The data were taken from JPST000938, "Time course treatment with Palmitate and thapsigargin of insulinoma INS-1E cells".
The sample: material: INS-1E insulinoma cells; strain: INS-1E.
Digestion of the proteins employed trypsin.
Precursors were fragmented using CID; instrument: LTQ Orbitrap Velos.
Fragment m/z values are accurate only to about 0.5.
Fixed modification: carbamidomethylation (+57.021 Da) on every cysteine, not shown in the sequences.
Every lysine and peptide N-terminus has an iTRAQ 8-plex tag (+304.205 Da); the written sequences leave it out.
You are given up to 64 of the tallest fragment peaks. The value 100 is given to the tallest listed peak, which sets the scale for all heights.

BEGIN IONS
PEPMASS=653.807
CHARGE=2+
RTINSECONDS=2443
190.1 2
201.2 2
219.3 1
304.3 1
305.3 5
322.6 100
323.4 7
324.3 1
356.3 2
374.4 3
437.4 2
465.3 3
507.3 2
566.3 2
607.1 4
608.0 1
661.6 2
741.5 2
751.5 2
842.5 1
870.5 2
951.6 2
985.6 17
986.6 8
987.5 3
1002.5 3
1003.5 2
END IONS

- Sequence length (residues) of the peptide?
  7 amino acid residues.

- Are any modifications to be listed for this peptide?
  No, there is none to report.

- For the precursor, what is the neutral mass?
  1305.599 Da, the result of (m/z minus 1.00728) times 2.

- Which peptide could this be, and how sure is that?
  CFEEDFR - 0.95

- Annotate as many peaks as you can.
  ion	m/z
y2	322.6
b5	985.6
b5 13C	986.6
y2-NH3	305.3
b1	465.3
b3	741.5
b4	870.5
y2-H2O	304.3

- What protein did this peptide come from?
  Striatin-interacting protein 1 (Strip1, G3V8E2, Rattus norvegicus), residues 155 to 161.

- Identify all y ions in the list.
  y2.

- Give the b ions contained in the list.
  b1, b3, b4 and b5.

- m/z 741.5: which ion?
  The ion b3 accounts for m/z 741.5: the first 3 residues (CFE), charge 1+.